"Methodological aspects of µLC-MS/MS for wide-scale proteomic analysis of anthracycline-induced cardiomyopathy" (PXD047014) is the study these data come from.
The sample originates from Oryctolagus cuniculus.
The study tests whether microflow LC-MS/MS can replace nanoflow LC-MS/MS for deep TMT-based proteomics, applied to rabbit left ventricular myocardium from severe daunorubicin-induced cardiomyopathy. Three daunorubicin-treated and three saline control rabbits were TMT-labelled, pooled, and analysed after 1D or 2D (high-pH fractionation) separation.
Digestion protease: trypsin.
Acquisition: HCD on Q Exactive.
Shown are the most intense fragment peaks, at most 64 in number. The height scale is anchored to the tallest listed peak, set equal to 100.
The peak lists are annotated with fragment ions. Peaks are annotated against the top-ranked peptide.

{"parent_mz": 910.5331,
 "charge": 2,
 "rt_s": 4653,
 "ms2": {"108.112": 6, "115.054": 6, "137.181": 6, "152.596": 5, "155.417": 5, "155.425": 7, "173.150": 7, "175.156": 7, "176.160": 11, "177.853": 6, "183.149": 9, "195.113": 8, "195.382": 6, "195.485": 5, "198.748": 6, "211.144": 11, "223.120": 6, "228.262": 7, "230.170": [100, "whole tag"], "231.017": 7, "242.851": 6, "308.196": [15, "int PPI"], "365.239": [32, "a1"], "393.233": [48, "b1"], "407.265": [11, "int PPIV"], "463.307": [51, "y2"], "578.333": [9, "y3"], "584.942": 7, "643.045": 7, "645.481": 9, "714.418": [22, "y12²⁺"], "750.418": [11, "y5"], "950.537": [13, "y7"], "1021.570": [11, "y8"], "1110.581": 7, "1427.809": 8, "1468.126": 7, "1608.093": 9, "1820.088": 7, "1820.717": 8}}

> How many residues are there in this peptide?
13 amino acid residues.

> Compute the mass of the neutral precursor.
In daltons, 1819.052, from (m/z − 1.00728) × 2.

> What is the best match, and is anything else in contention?
[+229.1629]-YPPIVASLTADSK[+229.1629]
Estimated confidence: 0.99

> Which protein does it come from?
Mitochondrial ribosomal protein S30 (MRPS30, G1SLA5), residues 40 to 52.